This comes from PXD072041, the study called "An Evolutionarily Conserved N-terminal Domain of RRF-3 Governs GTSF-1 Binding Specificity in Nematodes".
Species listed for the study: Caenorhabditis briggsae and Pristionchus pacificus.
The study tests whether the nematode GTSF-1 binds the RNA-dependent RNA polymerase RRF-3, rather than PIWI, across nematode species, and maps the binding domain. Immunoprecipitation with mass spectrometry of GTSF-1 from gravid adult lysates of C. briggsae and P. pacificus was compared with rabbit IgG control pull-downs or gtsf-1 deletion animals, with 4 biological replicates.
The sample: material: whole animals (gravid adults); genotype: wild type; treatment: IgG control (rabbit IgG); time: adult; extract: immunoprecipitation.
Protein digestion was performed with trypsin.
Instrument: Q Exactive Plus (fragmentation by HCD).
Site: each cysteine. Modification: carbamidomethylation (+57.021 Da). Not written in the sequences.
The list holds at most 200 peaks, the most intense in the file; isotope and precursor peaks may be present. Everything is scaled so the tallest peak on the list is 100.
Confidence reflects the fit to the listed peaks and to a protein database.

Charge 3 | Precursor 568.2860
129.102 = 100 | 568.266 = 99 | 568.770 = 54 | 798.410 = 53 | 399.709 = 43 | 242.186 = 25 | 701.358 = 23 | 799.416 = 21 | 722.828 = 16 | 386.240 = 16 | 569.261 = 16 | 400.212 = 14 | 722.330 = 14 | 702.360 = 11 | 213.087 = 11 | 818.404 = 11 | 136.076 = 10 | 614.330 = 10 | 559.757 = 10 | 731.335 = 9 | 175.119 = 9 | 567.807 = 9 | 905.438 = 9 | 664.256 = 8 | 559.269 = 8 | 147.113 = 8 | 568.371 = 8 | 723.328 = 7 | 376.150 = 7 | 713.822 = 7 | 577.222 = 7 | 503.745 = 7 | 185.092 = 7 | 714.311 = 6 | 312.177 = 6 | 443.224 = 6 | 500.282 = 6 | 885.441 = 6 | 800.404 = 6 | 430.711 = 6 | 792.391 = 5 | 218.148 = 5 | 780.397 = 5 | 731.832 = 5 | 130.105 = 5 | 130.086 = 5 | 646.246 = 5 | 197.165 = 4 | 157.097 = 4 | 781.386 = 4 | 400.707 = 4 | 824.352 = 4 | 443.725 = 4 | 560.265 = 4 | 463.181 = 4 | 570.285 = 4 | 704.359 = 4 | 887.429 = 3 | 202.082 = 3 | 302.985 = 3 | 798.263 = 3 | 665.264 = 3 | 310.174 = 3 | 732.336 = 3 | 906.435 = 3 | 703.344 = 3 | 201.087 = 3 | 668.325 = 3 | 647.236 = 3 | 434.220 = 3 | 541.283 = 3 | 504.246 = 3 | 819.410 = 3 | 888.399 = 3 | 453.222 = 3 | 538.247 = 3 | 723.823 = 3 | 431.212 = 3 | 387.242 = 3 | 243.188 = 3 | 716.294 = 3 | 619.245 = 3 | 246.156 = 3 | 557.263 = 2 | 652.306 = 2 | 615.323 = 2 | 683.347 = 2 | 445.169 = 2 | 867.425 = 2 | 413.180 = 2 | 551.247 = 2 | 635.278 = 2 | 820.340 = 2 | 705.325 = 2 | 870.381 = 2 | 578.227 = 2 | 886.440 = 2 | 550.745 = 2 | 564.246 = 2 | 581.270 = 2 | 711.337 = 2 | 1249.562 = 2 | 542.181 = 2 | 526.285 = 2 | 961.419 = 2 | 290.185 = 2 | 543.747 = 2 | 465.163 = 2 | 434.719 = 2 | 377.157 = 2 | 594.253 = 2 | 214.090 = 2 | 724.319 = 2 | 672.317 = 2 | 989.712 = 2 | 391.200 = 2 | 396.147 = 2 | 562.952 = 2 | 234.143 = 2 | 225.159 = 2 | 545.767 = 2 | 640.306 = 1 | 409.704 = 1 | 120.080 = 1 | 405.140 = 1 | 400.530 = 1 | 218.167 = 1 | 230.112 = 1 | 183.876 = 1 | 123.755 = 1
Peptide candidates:
* LKPDYSNSPSNNPAAK (prob. 0.99)
Mods: none
Share of listed intensity explained: 59%
Bond coverage: 10 of 15
Organism: Pristionchus pacificus
Order not fixed by the main ion series: L1-K2, P3-S6, P13-A14
Matched peaks: 129.102 (y1-H2O+), 130.086 (y1-NH3+), 130.105 (y1-H2O+ iso1), 136.076 (immonium Y), 147.113 (y1+), 157.097 (internal SP-CO), 185.092 (internal SP), 202.082 (internal SN), 213.087 (internal PD), 214.090 (internal PD iso1), 218.148 (y2+), 225.159 (b2-NH3+), 242.186 (b2+), 243.188 (b2+ iso1), 376.150 (internal PDY), 377.157 (internal PDY iso1), 386.240 (y4+), 387.242 (y4+ iso1), 391.200 (y8-NH3++), 399.709 (y8++), 400.212 (y8++ iso1), 409.704 (b7++), 413.180 (internal PSNN), 434.220 (y9-H2O++), 434.719 (y9-H2O++ iso1), 443.224 (y9++), 443.725 (y9++ iso1), 453.222 (b8++), 463.181 (internal PDYS), 500.282 (y5+), 504.246 (internal KPDY), 577.222 (internal PDYSN), 578.227 (internal PDYSN iso1), 581.270 (internal PSNNPA), 614.330 (y6+), 664.256 (internal PDYSNS), 665.264 (internal PDYSNS iso1), 683.347 (y7-H2O+), 701.358 (y7+), 702.360 (y7+ iso1), 704.359 (b6+), 722.330 (y14-H2O++), 722.828 (y14-H2O++ iso1), 723.328 (y14-H2O++ iso2), 723.823 (y14-H2O++ iso3), 731.335 (y14++), 731.832 (y14++ iso1), 732.336 (y14++ iso2), 780.397 (y8-H2O+), 781.386 (y8-NH3+), 798.410 (y8+), 799.416 (y8+ iso1), 818.404 (b7+), 819.410 (b7+ iso1), 867.425 (y9-H2O+), 885.441 (y9+), 886.440 (y9+ iso1), 887.429 (b8-H2O+), 905.438 (b8+), 906.435 (b8+ iso1)